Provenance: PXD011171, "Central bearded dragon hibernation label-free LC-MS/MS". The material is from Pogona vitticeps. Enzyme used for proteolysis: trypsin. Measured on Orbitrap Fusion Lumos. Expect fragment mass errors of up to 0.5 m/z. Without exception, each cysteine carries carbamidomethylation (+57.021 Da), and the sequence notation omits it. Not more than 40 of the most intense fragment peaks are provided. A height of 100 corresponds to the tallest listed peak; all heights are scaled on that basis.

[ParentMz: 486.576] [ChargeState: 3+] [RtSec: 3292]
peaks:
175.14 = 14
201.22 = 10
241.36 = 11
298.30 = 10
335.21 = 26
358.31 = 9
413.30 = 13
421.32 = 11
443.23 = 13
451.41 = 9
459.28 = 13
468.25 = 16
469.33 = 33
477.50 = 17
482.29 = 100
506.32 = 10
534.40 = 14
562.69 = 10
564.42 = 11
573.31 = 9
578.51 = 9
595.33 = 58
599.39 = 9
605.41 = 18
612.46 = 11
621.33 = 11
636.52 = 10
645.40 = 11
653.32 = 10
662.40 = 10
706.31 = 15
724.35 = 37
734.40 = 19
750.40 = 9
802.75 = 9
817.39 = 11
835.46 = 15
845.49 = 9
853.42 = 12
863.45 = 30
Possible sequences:
* YKEIAEELFCR	firm, 99%
Modifications: only the fixed ones
Chemical formula: C65H100N16O20S
Calculated mass: 1456.7021 Da
Matched intensity: 52%
Bonds covered: 8 of 10
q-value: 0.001
Protein match: AMP deaminase (AMPD2, A0A6J0ULL4)
Position in protein: 65-75
Stretches of unproven order: Y1-E3
Fragment ions: 482.29 = y3, 595.33 = y4, 724.35 = y5, 863.45 = b7, 335.21 = y2, 734.40 = b6, 605.41 = b5, 175.14 = y1, 534.40 = b4, 853.42 = y6, 421.32 = b3, 506.32 = a4, 298.30 = y4++